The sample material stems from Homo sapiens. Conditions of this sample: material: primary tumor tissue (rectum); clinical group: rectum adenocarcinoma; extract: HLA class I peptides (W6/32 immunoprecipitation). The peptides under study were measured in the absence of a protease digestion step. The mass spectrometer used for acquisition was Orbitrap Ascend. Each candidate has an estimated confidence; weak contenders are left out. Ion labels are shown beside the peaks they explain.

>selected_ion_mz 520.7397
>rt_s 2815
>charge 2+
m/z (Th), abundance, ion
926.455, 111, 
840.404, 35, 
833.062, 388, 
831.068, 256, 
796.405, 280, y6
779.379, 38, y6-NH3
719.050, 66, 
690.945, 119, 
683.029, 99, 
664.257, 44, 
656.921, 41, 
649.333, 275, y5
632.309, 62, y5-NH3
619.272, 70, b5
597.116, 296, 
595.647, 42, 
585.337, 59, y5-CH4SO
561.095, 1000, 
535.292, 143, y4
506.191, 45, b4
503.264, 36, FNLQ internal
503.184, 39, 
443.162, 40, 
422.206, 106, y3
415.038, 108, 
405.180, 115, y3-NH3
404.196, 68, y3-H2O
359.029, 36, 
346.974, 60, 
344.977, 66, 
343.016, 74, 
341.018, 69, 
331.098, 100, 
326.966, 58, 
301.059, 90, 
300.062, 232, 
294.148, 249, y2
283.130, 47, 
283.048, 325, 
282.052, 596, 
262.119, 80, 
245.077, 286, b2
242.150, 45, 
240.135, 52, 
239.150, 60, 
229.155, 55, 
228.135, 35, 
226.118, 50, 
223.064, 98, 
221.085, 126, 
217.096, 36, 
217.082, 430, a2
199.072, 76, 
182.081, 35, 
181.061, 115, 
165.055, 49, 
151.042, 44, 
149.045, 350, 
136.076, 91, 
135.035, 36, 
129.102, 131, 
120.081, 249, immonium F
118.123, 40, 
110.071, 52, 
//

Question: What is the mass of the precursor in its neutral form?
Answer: Computed: 1039.465 Da. Method: (m/z − 1.00728) × 2.

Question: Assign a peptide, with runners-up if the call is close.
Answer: DEFNLQKM(+15.99), probability 0.99

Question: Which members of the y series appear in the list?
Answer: y2, y3, y4, y5 and y6.

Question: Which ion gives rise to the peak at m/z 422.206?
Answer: The peak at m/z 422.206 is y3: the last 3 residues (QKM), charge 1+.

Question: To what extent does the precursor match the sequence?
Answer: With a calculated m/z of 520.7395, the error comes to +0.4 ppm.

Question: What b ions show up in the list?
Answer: b2, b4 and b5.